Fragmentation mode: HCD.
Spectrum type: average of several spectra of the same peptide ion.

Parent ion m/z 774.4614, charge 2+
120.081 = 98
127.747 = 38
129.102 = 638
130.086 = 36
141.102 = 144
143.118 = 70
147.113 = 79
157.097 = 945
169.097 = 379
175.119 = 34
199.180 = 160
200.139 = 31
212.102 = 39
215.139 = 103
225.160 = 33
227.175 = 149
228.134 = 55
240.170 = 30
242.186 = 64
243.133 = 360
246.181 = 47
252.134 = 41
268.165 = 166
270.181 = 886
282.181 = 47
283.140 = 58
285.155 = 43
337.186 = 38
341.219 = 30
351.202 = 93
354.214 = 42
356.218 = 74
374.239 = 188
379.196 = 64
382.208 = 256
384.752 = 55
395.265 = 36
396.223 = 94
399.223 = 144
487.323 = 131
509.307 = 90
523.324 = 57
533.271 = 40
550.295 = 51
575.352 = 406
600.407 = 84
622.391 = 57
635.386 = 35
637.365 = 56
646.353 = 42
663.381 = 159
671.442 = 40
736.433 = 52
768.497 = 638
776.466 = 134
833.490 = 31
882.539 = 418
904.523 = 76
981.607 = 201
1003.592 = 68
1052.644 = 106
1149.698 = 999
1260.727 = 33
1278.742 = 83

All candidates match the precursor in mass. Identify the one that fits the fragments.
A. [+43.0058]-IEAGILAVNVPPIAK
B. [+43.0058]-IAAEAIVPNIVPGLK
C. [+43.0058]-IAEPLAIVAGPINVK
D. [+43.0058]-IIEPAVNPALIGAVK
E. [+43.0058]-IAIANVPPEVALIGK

Candidate D, [+43.0058]-IIEPAVNPALIGAVK. Compare the matched b and y ions: 2 for A, 3 for B, 5 for C, 17 for D and 5 for E.

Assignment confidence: 99%
Annotation: y12 at 1149.698 | b1 at 157.097 | b2 at 270.181 | y8 at 768.497 | a1 at 129.102 | y9 at 882.539 | y12++ at 575.352 | int(PA) at 169.097 | int(IE) at 243.133 | int(PAVN) at 382.208 | y10 at 981.607 | y4 at 374.239 | int(PAV) at 268.165 | int(LI-CO) at 199.180 | int(LI) at 227.175 | int(PA-CO) at 141.102 | b3 at 399.223 | y5 at 487.323 | y11 at 1052.644 | int(IE-CO) at 215.139 | int(NPAL) at 396.223 | y6 at 600.407 | y13 at 1278.742 | y1 at 147.113 | a2 at 242.186 | int(NPA) at 283.140 | int(PALIGA) at 523.324 | int(GAV) at 228.134 | y8++ at 384.752 | int(PAVNPA) at 550.295 | int(PAL) at 282.181 | y2 at 246.181 | int(AVN) at 285.155 | y7 at 671.442 | int(NP) at 212.102 | y1-NH3 at 130.086 | int(PALI) at 395.265 | y13-H2O at 1260.727 | int(IGAV) at 341.219